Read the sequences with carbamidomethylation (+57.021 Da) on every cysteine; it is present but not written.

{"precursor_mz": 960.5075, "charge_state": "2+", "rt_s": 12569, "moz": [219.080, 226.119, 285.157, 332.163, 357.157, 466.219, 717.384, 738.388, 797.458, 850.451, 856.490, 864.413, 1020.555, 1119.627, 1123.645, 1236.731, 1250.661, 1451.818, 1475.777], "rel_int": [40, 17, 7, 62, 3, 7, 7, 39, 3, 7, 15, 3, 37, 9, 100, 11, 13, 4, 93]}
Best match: SMILPQMVGLTIAVHN[-17.0265]GR
How sure: 0.35
Neutral mass: 1919.000 Da
Peak labels:
m/z 219.080: b2
m/z 226.119: int(PQ)
m/z 332.163: b3
m/z 357.157: int(PQM)
m/z 466.219: y4
m/z 738.388: y14++
m/z 850.451: y8
m/z 1020.555: y10
m/z 1119.627: y11
m/z 1250.661: y12
m/z 1475.777: y14

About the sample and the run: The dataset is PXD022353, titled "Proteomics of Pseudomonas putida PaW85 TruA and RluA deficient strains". The sample was obtained from Pseudomonas putida KT2440. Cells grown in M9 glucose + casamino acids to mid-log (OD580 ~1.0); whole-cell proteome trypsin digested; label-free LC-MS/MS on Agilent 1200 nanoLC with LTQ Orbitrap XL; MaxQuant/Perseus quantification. Sample details: strain: PaW85 (KT2440 isogenic); material: whole cells; genotype: rluA deletion; medium: M9 glucose + casamino acids; time: mid-log phase. Cleavage enzyme: trypsin. Instrument | LTQ Orbitrap XL.